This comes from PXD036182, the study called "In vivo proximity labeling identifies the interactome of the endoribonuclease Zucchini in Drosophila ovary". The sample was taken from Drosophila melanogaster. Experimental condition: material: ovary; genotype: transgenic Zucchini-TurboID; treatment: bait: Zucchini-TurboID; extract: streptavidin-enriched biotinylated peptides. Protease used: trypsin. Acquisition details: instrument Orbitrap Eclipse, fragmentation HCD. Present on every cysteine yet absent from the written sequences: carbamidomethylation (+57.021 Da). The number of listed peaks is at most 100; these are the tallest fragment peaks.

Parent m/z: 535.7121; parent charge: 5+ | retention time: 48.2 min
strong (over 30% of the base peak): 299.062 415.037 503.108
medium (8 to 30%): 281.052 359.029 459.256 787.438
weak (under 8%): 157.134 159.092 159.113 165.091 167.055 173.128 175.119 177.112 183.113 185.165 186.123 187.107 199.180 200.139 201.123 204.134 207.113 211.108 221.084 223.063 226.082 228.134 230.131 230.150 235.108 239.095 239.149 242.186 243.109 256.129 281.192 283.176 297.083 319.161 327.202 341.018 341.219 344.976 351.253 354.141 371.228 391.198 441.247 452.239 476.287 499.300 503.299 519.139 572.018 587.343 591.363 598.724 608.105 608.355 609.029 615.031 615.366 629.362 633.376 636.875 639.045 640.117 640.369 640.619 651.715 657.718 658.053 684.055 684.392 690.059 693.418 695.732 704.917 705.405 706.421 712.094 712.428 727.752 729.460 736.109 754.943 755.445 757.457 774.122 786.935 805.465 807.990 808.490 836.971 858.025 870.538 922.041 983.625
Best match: VQQNAALRALTTSSHLLIKGLPGTGK (0.90)
Molecular formula: C117H204N36O35; Error: -1.8 ppm; Share of listed intensity explained: 14%; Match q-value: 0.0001
Peak annotations: 186.123 [y2-H2O], 187.107 [y2-NH3], 200.139 [a2], 204.134 [y2], 211.108 [b2-NH3], 228.134 [b2], 230.131 [y5²⁺], 441.247 [b8²⁺], 459.256 [y5], 629.362 [y7], 712.094 [y21³⁺], 712.428 [y21³⁺ iso1], 754.943 [y15²⁺], 755.445 [y15²⁺ iso1], 757.457 [y8], 805.465 [y16²⁺], 870.538 [y9], 983.625 [y10]